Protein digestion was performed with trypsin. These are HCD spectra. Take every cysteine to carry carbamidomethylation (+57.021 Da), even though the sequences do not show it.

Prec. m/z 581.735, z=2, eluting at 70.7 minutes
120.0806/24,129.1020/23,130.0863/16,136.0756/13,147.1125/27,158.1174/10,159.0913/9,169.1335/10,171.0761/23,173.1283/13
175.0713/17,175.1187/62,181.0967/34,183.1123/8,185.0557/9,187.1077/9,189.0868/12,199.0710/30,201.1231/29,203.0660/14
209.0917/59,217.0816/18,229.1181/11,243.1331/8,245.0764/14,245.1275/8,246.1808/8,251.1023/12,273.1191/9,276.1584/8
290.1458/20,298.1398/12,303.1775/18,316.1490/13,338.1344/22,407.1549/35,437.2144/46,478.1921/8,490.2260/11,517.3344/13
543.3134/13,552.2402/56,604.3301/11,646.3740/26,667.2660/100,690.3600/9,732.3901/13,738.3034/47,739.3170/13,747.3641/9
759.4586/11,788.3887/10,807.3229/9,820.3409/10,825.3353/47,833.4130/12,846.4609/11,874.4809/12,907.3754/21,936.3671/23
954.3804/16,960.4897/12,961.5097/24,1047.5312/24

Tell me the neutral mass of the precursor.
1161.455 Da, which is the difference m/z − 1.00728 multiplied by 2.

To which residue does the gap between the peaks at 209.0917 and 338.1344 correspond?
Difference 129.0427, in line with glutamate (E) (residue mass 129.0426).

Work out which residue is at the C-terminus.
Arginine (R).

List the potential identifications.
#1 (-17.03)-QPESADDFDR, confident

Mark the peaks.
[(120.0806, "F immonium"), (175.1187, "y1"), (181.0967, "a2"), (189.0868, "internal ES-CO"), (199.0710, "internal ES-H2O"), (209.0917, "b2"), (217.0816, "internal ES"), (273.1191, "y2-NH3"), (290.1458, "y2"), (338.1344, "b3"), (407.1549, "b4-H2O"), (437.2144, "y3"), (478.1921, "b5-H2O"), (552.2402, "y4"), (667.2660, "y5"), (738.3034, "y6"), (807.3229, "y7-H2O"), (825.3353, "y7"), (936.3671, "y8-H2O"), (954.3804, "y8")]